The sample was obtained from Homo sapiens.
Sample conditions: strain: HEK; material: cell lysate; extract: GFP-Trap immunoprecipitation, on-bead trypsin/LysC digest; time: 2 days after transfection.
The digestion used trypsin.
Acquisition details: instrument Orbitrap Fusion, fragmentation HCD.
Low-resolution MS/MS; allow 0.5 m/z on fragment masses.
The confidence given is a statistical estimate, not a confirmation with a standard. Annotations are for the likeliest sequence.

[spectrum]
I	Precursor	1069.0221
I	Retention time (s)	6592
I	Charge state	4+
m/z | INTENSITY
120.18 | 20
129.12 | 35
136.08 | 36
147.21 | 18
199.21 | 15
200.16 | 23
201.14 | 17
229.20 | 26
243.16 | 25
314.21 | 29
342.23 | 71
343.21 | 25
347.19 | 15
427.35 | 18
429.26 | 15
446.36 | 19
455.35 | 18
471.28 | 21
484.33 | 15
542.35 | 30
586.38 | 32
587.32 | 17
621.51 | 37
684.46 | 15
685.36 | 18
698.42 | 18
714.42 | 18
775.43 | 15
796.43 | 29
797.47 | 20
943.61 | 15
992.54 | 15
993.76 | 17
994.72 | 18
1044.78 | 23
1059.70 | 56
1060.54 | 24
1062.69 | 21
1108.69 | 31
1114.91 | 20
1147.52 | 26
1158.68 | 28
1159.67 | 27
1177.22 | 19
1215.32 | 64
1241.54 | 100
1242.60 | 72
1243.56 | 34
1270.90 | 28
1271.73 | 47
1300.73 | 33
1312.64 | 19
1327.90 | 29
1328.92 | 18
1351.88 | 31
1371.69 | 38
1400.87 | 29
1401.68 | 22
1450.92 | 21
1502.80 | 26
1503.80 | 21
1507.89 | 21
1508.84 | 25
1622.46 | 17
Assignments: 147.21 = y1; 347.19 = y3; 446.36 = y4; 698.42 = y6; 1241.54 = y11; 621.51 = y11²⁺; 1059.70 = y19²⁺; 1400.87 = y25²⁺; 1114.91 = y30³⁺; 342.23 = b3; 455.35 = b4; 1622.46 = b30²⁺; 129.12 = y1-H2O; 429.26 = y4-NH3; 314.21 = a3; 427.35 = a4; 684.46 = a7; 229.20 = b2 or y2-NH3; 120.18 = imm F; 136.08 = imm Y; 1242.60 = y11 13C
Best hit: IDLIEAGAFTNLDVVFMAHPSQENAAYLPDMAEHDVTVK isolated at M+1, 75%; or IDLIEAGAFTNLDVVFMAHPSQEN[+0.9840]AAYLPDMAEHDVTVK, 5%